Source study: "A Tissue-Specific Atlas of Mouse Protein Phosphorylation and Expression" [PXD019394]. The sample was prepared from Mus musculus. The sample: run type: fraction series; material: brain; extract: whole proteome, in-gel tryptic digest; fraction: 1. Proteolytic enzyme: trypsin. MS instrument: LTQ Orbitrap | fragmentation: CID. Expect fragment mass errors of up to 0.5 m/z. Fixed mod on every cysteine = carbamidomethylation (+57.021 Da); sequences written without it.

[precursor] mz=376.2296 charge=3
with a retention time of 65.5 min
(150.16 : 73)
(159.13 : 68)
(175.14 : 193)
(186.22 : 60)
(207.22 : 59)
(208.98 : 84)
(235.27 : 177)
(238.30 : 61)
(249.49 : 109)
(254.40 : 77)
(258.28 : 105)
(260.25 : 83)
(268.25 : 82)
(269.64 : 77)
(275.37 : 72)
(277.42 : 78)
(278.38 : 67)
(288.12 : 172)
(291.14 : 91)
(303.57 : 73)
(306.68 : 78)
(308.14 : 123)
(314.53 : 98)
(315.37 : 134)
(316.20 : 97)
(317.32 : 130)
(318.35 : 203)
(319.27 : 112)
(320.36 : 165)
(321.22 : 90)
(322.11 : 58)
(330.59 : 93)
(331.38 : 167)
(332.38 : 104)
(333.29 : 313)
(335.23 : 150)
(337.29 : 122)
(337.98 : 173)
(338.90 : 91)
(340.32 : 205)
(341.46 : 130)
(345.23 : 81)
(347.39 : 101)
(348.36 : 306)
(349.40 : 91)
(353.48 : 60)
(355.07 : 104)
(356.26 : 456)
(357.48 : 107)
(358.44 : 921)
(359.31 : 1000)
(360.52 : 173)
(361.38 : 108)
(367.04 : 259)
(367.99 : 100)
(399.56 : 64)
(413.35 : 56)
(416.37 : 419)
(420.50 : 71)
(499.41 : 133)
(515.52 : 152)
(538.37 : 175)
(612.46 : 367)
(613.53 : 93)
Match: WQALLVQIR - very high, 99%
Modified residues: none; Molecular formula: C53H87N15O12; Share of listed intensity explained: 31%; Cleavages seen: 5 of 8; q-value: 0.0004; From protein: Cytoplasmic dynein 1 heavy chain 1 (Dync1h1, Q9JHU4); Location: 1077-1085
Identified fragments: 175.14 y1 | 258.28 y4^2 | 288.12 y2 | 356.26 b6^2 | 358.44 a3 | 416.37 y3 | 420.50 b7^2 | 499.41 b4 | 515.52 y4 | 612.46 b5 | 613.53 b5 13C